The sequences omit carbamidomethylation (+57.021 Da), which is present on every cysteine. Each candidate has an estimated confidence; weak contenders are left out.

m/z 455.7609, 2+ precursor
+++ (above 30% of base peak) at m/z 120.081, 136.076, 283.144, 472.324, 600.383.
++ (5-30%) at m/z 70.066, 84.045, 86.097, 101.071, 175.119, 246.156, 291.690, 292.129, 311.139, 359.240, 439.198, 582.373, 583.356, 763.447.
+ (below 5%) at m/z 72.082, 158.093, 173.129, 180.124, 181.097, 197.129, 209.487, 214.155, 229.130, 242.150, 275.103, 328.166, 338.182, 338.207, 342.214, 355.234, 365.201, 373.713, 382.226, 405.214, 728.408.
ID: FYQILAR
Confidence in the match: near certain
Mods: none; Formula: C44H67N11O10; Mass error: +0.0 ppm; Backbone bonds with an ion: 6 of 6; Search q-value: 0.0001; Species: Synechocystis sp.
Fragment assignments:
84.045,imm(Q-NH3)
86.097,imm(L/I)
101.071,imm(Q)
120.081,imm(F)
136.076,imm(Y)
158.093,y1-NH3
175.119,y1
214.155,int QI-CO
229.130,y2-NH3
242.150,int QI
246.156,y2
283.144,a2
292.129,int YQ
311.139,b2
342.214,y3-NH3
355.234,int QIL
359.240,y3
373.713,y6-NH3²⁺
382.226,y6²⁺
405.214,int YQI
439.198,b3
472.324,y4
583.356,y5-NH3
600.383,y5
763.447,y6

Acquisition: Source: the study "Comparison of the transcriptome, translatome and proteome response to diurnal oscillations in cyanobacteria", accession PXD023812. The analysed material came from Synechocystis sp. PCC 6803 substr. GT-I. Peptides were generated by digestion with trypsin. Fragment spectra were generated by HCD and measured on Q Exactive HF.